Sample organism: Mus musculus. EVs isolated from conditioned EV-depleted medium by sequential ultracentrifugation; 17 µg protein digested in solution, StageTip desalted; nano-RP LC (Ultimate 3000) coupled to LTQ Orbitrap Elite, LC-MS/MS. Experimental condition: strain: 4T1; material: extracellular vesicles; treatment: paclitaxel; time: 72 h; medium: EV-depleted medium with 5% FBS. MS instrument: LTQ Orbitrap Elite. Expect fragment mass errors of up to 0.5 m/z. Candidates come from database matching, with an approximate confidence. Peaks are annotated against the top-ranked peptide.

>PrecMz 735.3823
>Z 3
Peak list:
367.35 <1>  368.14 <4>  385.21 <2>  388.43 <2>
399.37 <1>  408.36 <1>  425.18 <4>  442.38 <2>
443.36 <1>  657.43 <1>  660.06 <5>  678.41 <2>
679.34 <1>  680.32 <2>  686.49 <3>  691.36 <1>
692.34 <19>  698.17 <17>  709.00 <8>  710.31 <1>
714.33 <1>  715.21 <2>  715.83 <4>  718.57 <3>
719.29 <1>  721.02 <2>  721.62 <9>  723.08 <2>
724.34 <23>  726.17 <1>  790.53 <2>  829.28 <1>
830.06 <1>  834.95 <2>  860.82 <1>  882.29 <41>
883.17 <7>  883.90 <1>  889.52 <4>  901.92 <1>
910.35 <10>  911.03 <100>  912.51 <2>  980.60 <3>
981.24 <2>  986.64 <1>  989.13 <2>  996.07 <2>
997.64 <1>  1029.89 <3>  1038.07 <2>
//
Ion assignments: no ion series assigned
Suggested sequence: unidentified
Measured neutral mass: 2203.125 Da